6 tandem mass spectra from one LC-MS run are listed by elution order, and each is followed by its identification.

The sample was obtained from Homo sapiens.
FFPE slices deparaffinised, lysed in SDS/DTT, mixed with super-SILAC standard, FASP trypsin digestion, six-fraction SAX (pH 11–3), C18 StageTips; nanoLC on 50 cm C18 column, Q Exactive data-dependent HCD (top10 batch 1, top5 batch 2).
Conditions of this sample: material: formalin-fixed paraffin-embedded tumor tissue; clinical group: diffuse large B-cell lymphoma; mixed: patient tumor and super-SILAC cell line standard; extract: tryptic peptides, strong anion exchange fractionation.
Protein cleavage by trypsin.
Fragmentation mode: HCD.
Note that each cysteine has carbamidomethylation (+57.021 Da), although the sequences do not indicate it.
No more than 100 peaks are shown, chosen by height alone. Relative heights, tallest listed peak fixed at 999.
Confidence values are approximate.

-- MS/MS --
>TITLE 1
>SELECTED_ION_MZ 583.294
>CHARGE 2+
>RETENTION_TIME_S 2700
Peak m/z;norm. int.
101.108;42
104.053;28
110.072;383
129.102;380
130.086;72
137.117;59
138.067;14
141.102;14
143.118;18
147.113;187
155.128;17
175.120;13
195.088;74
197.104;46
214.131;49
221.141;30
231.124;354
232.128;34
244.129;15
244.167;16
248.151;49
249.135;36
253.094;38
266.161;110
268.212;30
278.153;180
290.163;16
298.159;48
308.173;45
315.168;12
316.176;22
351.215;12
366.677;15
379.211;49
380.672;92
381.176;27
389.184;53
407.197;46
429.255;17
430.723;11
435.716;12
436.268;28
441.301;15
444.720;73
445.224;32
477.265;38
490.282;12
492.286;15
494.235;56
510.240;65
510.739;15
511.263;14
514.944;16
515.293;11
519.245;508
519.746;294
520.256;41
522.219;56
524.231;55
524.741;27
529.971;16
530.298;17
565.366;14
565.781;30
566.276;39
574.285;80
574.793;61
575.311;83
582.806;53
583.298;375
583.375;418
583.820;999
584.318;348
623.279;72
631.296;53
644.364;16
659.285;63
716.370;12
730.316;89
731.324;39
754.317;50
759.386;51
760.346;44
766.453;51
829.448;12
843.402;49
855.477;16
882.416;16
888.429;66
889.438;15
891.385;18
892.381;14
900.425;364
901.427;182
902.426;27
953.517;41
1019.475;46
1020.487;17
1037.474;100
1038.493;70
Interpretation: KHGLAHDEMK (very strong)
Source protein: Thyroid hormone receptor-associated protein 3 (THRAP3, Q9Y2W1)
Annotation: 101.108 is a1, 104.053 is immonium M, 110.072 is immonium H, 129.102 is y1-H2O, 130.086 is y1-NH3, 147.113 is y1, 195.088 is HG internal, 248.151 is b2-H2O, 249.135 is b2-NH3, 253.094 is HD internal, 266.161 is b2, 278.153 is y2, 308.173 is HGL internal, 379.211 is HGLA internal, 389.184 is y3-H2O, 407.197 is y3, 435.716 is b8-H2O^2+, 436.268 is b4, 444.720 is b8^2+, 445.224 is b8^2+ isotope, 490.282 is b5-NH3, 510.240 is b9^2+, 510.739 is b9^2+ isotope, 519.245 is y9^2+, 519.746 is y9^2+ isotope, 522.219 is y4, 574.285 is parent-H2O^2+, 644.364 is b6, 659.285 is y5, 730.316 is y6, 731.324 is y6 isotope, 759.386 is b7, 843.402 is y7, 882.416 is y8-H2O, 888.429 is b8, 889.438 is b8 isotope, 900.425 is y8, 901.427 is y8 isotope, 902.426 is y8 2nd isotope, 1019.475 is b9, 1020.487 is b9 isotope, 1037.474 is y9

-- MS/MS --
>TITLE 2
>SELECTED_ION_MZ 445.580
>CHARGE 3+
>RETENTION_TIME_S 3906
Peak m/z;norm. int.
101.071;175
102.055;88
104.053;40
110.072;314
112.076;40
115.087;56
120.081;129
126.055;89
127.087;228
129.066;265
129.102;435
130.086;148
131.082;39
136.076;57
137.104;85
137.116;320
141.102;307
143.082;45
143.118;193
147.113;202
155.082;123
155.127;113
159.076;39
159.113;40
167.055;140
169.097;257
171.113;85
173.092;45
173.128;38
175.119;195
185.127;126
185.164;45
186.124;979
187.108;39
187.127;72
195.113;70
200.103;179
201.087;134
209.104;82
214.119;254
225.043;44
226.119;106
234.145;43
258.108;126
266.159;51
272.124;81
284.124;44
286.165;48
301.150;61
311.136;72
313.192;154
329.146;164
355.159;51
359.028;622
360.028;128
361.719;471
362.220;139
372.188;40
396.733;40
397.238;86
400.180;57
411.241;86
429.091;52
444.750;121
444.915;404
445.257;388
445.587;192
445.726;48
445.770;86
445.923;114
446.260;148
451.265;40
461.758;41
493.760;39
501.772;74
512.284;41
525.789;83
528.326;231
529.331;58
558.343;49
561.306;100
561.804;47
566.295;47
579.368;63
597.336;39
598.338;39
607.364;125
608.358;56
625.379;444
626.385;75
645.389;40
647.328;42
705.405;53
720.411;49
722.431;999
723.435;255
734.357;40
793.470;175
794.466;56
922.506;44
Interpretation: NVAGAEAPPPQKR (strong)
Source protein: tRNA (guanine-N(7)-)-methyltransferase (METTL1, Q9UBP6)
Annotation: 101.071 is immonium Q, 102.055 is immonium E, 175.119 is y1, 186.124 is a2, 187.127 is a2 isotope, 200.103 is AGA internal, 214.119 is b2, 258.108 is GAE internal, 272.124 is AEA internal, 313.192 is y5^2+, 329.146 is AGAE internal, 361.719 is y6^2+, 362.220 is y6^2+ isotope, 397.238 is y7^2+, 451.265 is PPQK internal, 461.758 is y8^2+, 525.789 is y10^2+, 528.326 is y4, 529.331 is y4 isotope, 561.306 is y11^2+, 561.804 is y11^2+ isotope, 625.379 is y5, 626.385 is y5 isotope, 705.405 is y6-NH3, 722.431 is y6, 723.435 is y6 isotope, 793.470 is y7, 922.506 is y8

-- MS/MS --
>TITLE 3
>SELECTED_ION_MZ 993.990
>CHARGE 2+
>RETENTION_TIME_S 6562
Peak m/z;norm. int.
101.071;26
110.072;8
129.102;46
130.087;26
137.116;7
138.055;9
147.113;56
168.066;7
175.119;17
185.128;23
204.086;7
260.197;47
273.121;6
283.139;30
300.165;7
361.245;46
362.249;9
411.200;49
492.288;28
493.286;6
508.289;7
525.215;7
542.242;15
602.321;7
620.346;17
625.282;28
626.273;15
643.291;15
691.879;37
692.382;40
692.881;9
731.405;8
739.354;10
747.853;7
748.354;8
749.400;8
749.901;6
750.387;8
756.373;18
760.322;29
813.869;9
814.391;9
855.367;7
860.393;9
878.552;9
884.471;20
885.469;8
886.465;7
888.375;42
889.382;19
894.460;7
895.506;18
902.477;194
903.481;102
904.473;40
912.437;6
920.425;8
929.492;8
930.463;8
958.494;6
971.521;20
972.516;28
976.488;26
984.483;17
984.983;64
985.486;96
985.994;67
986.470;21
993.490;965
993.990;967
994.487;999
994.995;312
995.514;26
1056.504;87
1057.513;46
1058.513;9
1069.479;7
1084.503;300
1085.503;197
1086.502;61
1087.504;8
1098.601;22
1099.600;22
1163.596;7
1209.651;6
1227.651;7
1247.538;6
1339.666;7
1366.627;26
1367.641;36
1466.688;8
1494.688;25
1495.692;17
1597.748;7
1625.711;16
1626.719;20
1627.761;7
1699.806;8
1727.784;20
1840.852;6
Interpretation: SGQSEDRQPVPGQQMTLK as its M+1 isotope (strong)
Source protein: Complement C3 (C3, P01024)
Annotation: 101.071 is immonium Q, 129.102 is y1-H2O, 130.087 is y1-NH3, 147.113 is y1, 260.197 is y2, 273.121 is b3, 283.139 is PGQ internal, 361.245 is y3, 362.249 is y3 isotope, 411.200 is PGQQ internal, 492.288 is y4, 542.242 is PGQQM internal, 602.321 is y5-H2O, 620.346 is y5, 643.291 is PGQQMT internal, 691.879 is y12^2+, 692.382 is y12^2+ isotope, 692.881 is y12^2+ 2nd isotope, 747.853 is b14^2+, 748.354 is b14^2+ isotope, 749.400 is y13^2+, 749.901 is y13^2+ isotope, 760.322 is b7, 855.367 is b16-NH3^2+, 884.471 is y8-H2O, 885.469 is y8-H2O isotope, 886.465 is y8-H2O 2nd isotope, 888.375 is b8, 889.382 is b8 isotope, 902.477 is y8, 903.481 is y8 isotope, 920.425 is b17^2+, 984.483 is parent-H2O^2+, 984.983 is parent-NH3^2+, 985.486 is parent-NH3^2+ isotope, 985.994 is parent-NH3^2+ 2nd isotope, 993.490 is parent^2+, 993.990 is parent^2+ isotope, 994.487 is parent^2+ 2nd isotope, 994.995 is parent^2+ 3rd isotope, 1056.504 is a10, 1057.513 is a10 isotope, 1058.513 is a10 2nd isotope, 1084.503 is b10, 1085.503 is b10 isotope, 1086.502 is b10 2nd isotope, 1087.504 is b10 3rd isotope, 1098.601 is y10, 1099.600 is y10 isotope, 1209.651 is y11-NH3, 1366.627 is b13, 1367.641 is b13 isotope, 1494.688 is b14, 1495.692 is b14 isotope, 1597.748 is a15, 1625.711 is b15, 1626.719 is b15 isotope

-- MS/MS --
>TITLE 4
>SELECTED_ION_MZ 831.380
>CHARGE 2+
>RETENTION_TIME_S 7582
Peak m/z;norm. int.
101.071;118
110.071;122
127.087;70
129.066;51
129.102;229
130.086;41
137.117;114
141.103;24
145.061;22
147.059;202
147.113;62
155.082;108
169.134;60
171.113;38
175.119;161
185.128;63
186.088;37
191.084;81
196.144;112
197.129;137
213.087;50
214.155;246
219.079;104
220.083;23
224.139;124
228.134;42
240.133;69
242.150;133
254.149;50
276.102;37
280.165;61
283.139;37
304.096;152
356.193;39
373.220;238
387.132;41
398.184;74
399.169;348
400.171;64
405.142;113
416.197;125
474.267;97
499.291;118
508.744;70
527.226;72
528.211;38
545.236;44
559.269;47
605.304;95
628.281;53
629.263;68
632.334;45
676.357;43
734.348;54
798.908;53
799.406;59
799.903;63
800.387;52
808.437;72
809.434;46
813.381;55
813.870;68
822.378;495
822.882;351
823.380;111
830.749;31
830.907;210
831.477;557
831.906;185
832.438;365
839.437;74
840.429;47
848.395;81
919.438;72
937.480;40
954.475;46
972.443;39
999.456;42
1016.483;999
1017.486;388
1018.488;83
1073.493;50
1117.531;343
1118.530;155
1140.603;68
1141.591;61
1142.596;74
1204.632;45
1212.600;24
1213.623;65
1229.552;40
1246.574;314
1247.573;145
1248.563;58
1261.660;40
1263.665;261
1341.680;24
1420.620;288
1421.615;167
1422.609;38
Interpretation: (carb)-QLMETPANEMTPTR (strong)
Source protein: Cytosol aminopeptidase (LAP3, P28838)
Annotation: 101.071 is immonium Q, 175.119 is y1, 186.088 is AN internal, 283.139 is PAN internal, 356.193 is y3-NH3, 373.220 is y3, 398.184 is b3-H2O, 399.169 is b3-NH3, 400.171 is b3-NH3 isotope, 416.197 is b3, 474.267 is y4, 508.744 is y9^2+, 527.226 is b4-H2O, 528.211 is b4-NH3, 545.236 is b4, 559.269 is y10^2+, 605.304 is y5, 628.281 is b5-H2O, 629.263 is b5-NH3, 734.348 is y6, 822.378 is parent-H2O^2+, 822.882 is parent-H2O^2+ isotope, 823.380 is parent-H2O^2+ 2nd isotope, 848.395 is y7, 919.438 is y8, 999.456 is y9-NH3, 1016.483 is y9, 1017.486 is y9 isotope, 1018.488 is y9 2nd isotope, 1117.531 is y10, 1118.530 is y10 isotope, 1229.552 is y11-NH3, 1246.574 is y11, 1247.573 is y11 isotope

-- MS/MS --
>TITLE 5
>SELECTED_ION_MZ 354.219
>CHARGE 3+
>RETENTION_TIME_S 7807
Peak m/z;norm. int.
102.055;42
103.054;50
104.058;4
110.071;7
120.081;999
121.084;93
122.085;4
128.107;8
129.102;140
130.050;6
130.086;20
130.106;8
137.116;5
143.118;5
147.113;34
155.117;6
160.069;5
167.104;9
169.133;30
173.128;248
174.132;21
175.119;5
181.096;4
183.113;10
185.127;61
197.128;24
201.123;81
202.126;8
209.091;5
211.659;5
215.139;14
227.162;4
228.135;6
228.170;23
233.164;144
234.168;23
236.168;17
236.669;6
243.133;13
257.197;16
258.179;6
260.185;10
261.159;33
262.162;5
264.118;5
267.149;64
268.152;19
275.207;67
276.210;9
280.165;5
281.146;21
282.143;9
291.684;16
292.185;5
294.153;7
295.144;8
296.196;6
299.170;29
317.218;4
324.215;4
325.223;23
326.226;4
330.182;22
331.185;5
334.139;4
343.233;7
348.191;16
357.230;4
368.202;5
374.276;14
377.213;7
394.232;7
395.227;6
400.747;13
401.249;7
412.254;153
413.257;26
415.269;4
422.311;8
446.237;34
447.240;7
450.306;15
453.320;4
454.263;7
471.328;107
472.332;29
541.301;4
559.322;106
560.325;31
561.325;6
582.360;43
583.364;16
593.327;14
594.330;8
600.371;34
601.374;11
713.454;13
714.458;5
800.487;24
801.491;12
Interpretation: FLSLEPVKK (very strong)
Source protein: G1/S-specific cyclin-D1 (CCND1, P24385)
Annotation: 102.055 is immonium E, 120.081 is immonium F, 121.084 is immonium F isotope, 129.102 is y1-H2O, 130.086 is y1-NH3, 130.106 is y1-H2O isotope, 147.113 is y1, 169.133 is PV-CO internal, 173.128 is LS-CO internal, 174.132 is LS-CO internal isotope, 183.113 is LS-H2O internal, 197.128 is PV internal, 201.123 is LS internal, 202.126 is LS internal isotope, 215.139 is LE-CO internal, 228.170 is VK internal, 233.164 is a2, 234.168 is a2 isotope, 236.168 is y4^2+, 236.669 is y4^2+ isotope, 243.133 is LE internal, 257.197 is y2-H2O, 258.179 is y2-NH3, 261.159 is b2, 262.162 is b2 isotope, 275.207 is y2, 276.210 is y2 isotope, 291.684 is y5-H2O^2+, 292.185 is y5-H2O^2+ isotope, 325.223 is PVK internal, 326.226 is PVK internal isotope, 330.182 is b3-H2O, 331.185 is b3-H2O isotope, 348.191 is b3, 357.230 is y6^2+, 374.276 is y3, 400.747 is y7^2+, 401.249 is y7^2+ isotope, 453.320 is y4-H2O, 454.263 is EPVK internal, 471.328 is y4, 472.332 is y4 isotope, 582.360 is y5-H2O, 583.364 is y5-H2O isotope, 600.371 is y5, 601.374 is y5 isotope, 713.454 is y6, 714.458 is y6 isotope, 800.487 is y7, 801.491 is y7 isotope

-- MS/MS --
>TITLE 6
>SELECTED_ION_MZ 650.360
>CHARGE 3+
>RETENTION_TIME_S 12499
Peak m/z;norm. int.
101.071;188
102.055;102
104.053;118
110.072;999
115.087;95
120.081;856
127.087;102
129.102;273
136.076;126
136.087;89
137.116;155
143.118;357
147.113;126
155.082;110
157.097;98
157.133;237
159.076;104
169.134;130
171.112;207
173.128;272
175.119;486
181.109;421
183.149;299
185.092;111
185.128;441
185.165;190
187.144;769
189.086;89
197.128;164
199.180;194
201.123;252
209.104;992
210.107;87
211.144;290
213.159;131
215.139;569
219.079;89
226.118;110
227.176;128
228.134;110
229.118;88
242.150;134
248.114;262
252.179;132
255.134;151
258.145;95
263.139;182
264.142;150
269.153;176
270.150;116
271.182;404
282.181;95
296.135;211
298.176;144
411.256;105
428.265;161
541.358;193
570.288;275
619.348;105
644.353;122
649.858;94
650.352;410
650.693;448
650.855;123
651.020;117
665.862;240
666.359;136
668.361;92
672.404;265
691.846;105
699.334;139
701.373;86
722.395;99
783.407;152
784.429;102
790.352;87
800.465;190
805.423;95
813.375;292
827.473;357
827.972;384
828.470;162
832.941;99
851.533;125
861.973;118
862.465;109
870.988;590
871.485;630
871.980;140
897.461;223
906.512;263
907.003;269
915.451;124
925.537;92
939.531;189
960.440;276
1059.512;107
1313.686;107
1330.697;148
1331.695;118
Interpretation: HASPILPITEFSDIPRR (very strong)
Source protein: Lamina-associated polypeptide 2, isoforms beta/gamma (TMPO, P42167)
Annotation: 102.055 is immonium E, 110.072 is immonium H, 120.081 is immonium F, 175.119 is y1, 181.109 is a2, 209.104 is b2, 210.107 is b2 isotope, 271.182 is y4^2+, 296.135 is b3, 298.176 is SPI internal, 428.265 is y3, 541.358 is y4, 619.348 is b6, 644.353 is parent-H2O^3+, 665.862 is y11^2+, 666.359 is y11^2+ isotope, 722.395 is y12^2+, 827.473 is y14^2+, 827.972 is y14^2+ isotope, 828.470 is y14^2+ 2nd isotope, 861.973 is y15-H2O^2+, 870.988 is y15^2+, 871.485 is y15^2+ isotope, 871.980 is y15^2+ 2nd isotope, 906.512 is y16^2+, 1313.686 is y11-NH3, 1330.697 is y11, 1331.695 is y11 isotope